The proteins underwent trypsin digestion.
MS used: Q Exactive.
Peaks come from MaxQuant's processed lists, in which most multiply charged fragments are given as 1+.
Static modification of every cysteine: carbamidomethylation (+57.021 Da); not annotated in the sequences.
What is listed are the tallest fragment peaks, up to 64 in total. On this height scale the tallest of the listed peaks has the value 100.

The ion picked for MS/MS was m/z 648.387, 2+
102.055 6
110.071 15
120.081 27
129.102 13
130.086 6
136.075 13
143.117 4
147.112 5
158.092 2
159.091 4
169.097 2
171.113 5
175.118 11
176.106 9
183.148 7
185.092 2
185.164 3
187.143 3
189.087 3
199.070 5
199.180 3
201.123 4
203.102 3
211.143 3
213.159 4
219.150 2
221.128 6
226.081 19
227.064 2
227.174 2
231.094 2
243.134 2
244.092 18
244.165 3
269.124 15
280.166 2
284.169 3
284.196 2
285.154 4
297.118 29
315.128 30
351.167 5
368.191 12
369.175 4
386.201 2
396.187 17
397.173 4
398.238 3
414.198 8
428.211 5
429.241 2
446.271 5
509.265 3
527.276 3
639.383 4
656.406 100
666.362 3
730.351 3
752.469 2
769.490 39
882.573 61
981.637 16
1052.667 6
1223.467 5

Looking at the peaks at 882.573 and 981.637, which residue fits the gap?
The residue matching the gap of 99.064 is valine (V), residue mass 99.068.

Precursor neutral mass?
Take the m/z, subtract 1.00728, multiply what remains by 2, and you get 1294.759 Da.

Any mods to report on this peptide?
No modification to report.

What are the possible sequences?
1) ENAVLIPISALR (almost certain, 99%)

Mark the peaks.
102.055 [a1] | 143.117 [int. AV-CO] | 158.092 [y1-NH3] | 171.113 [int. AV] | 175.118 [y1] | 183.148 [int. IP-CO] | 185.164 [int. VL-CO] | 199.180 [int. LI-CO] | 201.123 [int. IS] | 211.143 [int. IP] | 213.159 [int. VL] | 226.081 [b2-H2O] | 227.064 [b2-NH3] | 227.174 [int. LI] | 244.092 [b2] | 284.196 [int. AVL] | 285.154 [int. NAV] | 297.118 [b3-H2O] | 315.128 [b3] | 386.201 [a4] | 396.187 [b4-H2O] | 397.173 [b4-NH3] | 398.238 [int. NAVL] | 414.198 [b4] | 429.241 [y4-NH3] | 446.271 [y4] | 509.265 [b5-H2O] | 527.276 [b5] | 639.383 [prec-H2O^2+] | 656.406 [y6] | 752.469 [y7-NH3] | 769.490 [y7] | 882.573 [y8] | 981.637 [y9]

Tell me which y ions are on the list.
y1, y4, y6, y7, y8 and y9.

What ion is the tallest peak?
m/z 656.406 is due to y6, that is, the last 6 residues (PISALR), charge 1+.

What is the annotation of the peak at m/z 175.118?
Peak m/z 175.118 -> y1: the last residue (R), charge 1+.